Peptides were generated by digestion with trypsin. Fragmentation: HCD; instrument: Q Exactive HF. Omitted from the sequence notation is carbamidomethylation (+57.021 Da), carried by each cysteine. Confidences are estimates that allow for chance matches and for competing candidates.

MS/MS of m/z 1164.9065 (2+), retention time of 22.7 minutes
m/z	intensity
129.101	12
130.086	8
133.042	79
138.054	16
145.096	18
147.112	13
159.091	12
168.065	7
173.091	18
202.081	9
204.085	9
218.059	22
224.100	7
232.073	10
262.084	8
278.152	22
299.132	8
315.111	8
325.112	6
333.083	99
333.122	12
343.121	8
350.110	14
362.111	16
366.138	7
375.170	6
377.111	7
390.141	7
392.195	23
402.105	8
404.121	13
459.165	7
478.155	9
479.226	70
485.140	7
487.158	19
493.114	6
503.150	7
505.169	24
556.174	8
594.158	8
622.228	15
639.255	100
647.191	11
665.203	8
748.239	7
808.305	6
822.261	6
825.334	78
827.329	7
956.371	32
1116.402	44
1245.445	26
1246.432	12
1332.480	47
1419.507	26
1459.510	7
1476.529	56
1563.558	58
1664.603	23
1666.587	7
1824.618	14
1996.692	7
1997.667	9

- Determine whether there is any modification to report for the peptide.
  No, none.

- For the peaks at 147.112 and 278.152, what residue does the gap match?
  Spacing 131.040 -> methionine (M), residue mass 131.040.

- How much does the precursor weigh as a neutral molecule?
  2327.798 Da, obtained as 2 × (m/z − 1.00728).

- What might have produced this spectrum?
  1. TACGDCTSGSSECMWCSNMK (99%)

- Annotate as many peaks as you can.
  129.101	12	y1-H2O
130.086	8	y1-NH3
133.042	79	immonium C(cam)
138.054	16	none
145.096	18	a2
147.112	13	y1
159.091	12	immonium W
168.065	7	none
173.091	18	b2
202.081	9	internal SN
204.085	9	none
218.059	22	internal CG
224.100	7	none
232.073	10	internal AC
262.084	8	internal CT
278.152	22	y2
299.132	8	none
315.111	8	b3-H2O
325.112	6	none
333.083	99	internal CGD
333.122	12	b3
343.121	8	none
350.110	14	none
362.111	16	internal CSN
366.138	7	none
375.170	6	y3-NH3
377.111	7	internal DCT
390.141	7	b4
392.195	23	y3
402.105	8	none
404.121	13	internal ACGD
459.165	7	none
478.155	9	internal CMW
479.226	70	y4
485.140	7	none
487.158	19	b5-H2O
493.114	6	internal CGDC
503.150	7	none
505.169	24	b5
556.174	8	none
594.158	8	none
622.228	15	y5-NH3
639.255	100	y5
647.191	11	b6-H2O
665.203	8	b6
748.239	7	b7-H2O
808.305	6	y6-NH3
822.261	6	none
825.334	78	y6
827.329	7	none
956.371	32	y7
1116.402	44	y8
1245.445	26	y9
1246.432	12	none
1332.480	47	y10
1419.507	26	y11
1459.510	7	y12-NH3
1476.529	56	y12
1563.558	58	y13
1664.603	23	y14
1666.587	7	none
1824.618	14	y15
1996.692	7	y17
1997.667	9	none

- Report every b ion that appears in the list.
  b2, b3, b4, b5 and b6.

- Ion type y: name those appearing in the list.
  y1, y2, y3, y4, y5, y6, y7, y8, y9, y10, y11, y12, y13, y14, y15 and y17.

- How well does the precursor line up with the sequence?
  Against the calculated m/z of 1164.9095, the error is -2.5 ppm.